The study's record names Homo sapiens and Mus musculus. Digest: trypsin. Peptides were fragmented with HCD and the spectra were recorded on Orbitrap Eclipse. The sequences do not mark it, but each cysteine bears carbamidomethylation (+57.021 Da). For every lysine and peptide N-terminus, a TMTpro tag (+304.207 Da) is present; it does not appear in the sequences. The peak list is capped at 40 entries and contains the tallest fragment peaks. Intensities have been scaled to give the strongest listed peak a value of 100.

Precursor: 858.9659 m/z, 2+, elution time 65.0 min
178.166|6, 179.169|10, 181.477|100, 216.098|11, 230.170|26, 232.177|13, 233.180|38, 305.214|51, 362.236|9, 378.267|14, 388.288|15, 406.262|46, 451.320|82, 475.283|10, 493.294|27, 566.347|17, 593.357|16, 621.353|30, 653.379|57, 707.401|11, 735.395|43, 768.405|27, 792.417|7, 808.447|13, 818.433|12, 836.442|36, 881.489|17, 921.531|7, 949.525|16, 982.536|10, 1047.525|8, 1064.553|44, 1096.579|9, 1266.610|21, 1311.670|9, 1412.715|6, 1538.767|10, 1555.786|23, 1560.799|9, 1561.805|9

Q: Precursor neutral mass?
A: The m/z less the proton mass (1.00728), all multiplied by 2, is 1715.917 Da.

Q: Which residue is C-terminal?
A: Lysine, K.

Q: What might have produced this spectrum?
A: TSQNTLDSDK - firm

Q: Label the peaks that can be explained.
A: 216.098: int SQ; 305.214: tag ion; 378.267: a1; 406.262: b1; 451.320: y1; 475.283: b2-18; 493.294: b2; 566.347: y2; 593.357: a3; 621.353: b3; 653.379: y3; 707.401: a4; 735.395: b4; 768.405: y4; 808.447: a5; 818.433: b5-18; 836.442: b5; 881.489: y5; 921.531: a6; 949.525: b6; 982.536: y6; 1047.525: b7-17; 1064.553: b7; 1096.579: y7; 1266.610: b9; 1311.670: y9